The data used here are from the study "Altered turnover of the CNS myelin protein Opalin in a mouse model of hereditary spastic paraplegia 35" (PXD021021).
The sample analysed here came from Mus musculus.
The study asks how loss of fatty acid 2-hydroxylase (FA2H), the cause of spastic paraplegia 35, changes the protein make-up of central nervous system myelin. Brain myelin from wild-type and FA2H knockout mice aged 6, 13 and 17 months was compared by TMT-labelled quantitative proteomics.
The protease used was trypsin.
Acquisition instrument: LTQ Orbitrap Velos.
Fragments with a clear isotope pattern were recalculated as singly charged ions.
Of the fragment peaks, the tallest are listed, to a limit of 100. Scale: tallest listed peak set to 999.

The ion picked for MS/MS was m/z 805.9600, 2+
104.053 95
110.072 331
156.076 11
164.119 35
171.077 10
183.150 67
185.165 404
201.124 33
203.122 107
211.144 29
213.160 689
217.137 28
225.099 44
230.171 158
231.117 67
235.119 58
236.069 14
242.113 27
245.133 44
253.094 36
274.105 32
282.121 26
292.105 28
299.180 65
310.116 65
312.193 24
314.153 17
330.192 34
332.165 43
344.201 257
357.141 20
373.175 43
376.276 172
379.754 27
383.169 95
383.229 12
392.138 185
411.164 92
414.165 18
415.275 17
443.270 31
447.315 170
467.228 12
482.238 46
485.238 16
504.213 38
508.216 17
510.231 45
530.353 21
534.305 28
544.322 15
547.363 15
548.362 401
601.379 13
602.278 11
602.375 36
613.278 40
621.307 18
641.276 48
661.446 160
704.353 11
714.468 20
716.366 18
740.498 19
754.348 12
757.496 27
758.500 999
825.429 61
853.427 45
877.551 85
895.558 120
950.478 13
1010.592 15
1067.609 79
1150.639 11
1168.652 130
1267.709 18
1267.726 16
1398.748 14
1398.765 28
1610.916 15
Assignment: VIMVTGDHPITAK[TMT6plex] - 99%
Molecular formula: C69[13C]4H124N17[15N]O20S; Monoisotopic mass: 1609.9065 Da; Error: -0.6 ppm; Bonds covered: 11 of 12; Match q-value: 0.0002; Observed mass: 1609.905 Da
Peak identities: 104.05 -> imm. M; 110.07 -> imm. H; 183.15 -> internal PI-CO; 185.17 -> a2; 201.12 -> internal VT; 203.12 -> internal MV-CO; 211.14 -> internal PI; 213.16 -> b2; 217.14 -> internal IM-CO; 225.10 -> internal DH-CO; 230.17 -> intact tag; 231.12 -> internal MV; 235.12 -> internal HP; 245.13 -> internal IM; 253.09 -> internal DH; 274.11 -> internal TGD; 310.12 -> internal GDH; 312.19 -> internal PIT; 314.15 -> internal MVT-H2O; 332.17 -> internal MVT; 344.20 -> b3; 373.18 -> internal VTGD; 376.28 -> y1; 383.23 -> internal PITA; 411.16 -> internal TGDH; 415.28 -> a4; 443.27 -> b4; 447.32 -> y2; 530.35 -> y3-H2O; 534.31 -> y8++; 544.32 -> b5; 548.36 -> y3; 661.45 -> y4; 716.37 -> b7; 758.50 -> y5; 825.43 -> a8; 853.43 -> b8; 877.55 -> y6-H2O; 895.56 -> y6; 950.48 -> b9; 1010.59 -> y7; 1067.61 -> y8; 1150.64 -> y9-H2O; 1168.65 -> y9; 1267.73 -> y10; 1398.77 -> y11; 1610.92 -> p